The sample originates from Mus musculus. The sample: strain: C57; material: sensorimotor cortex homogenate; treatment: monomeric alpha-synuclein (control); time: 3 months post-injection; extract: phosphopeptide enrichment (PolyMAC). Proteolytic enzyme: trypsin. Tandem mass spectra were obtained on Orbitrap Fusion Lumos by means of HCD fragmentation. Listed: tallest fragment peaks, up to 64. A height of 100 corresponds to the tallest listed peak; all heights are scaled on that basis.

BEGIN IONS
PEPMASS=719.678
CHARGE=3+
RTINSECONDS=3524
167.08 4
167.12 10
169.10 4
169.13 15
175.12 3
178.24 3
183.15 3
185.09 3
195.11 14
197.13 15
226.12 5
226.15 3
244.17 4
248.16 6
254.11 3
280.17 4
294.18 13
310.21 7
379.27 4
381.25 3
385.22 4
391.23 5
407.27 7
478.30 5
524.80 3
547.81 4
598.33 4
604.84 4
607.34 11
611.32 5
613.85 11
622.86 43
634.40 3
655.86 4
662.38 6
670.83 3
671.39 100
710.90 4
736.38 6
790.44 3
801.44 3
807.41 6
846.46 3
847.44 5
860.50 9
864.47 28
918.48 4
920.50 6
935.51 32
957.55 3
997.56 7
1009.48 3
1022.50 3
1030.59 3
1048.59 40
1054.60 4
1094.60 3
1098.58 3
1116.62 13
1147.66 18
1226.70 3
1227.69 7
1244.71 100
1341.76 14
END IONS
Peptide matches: unknown
Measured neutral mass: 2156.012 Da